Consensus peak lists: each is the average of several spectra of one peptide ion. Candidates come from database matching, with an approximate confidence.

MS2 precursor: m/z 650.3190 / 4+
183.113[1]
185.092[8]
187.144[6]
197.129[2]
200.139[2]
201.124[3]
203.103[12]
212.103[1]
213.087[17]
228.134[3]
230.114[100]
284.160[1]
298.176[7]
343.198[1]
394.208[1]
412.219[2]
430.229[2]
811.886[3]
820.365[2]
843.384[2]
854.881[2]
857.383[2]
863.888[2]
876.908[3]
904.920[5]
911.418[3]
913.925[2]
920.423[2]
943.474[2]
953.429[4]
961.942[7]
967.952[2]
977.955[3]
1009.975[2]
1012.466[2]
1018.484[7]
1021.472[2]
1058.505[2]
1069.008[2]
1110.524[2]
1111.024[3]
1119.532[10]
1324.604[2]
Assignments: internal SL-H2O = 183.113 | b2-H2O = 185.092 | internal LN-CO = 200.139 | internal SL = 201.124 | b2 = 203.103 | y2-H2O = 212.103 | y2-NH3 = 213.087 | internal LN = 228.134 | y2 = 230.114 | b3-H2O = 298.176 | y3 = 343.198 | b4-H2O = 412.219 | b4 = 430.229 | b16²⁺ = 857.383 | b17-H2O²⁺ = 904.920 | b17²⁺ = 913.925 | b18²⁺ = 977.955 | b19-H2O²⁺ = 1012.466 | b19²⁺ = 1021.472 | b20-H2O²⁺ = 1069.008 | b21-H2O²⁺ = 1119.532
First choice: TTLNGEGLQHEDGHSHIQSLTIPN
Certainty: fairly confident
PTMs: none; Molecular formula: C109H172N34O40; Calculated mass: 2597.2470 Da; Intensity explained: 76%; Backbone bonds with an ion: 8 of 23; Protein match: Pyruvate dehydrogenase E1 component (aceE, P0AFG8)

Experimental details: In terms of species, the sample is from Escherichia coli. Spectra were acquired by HCD fragmentation.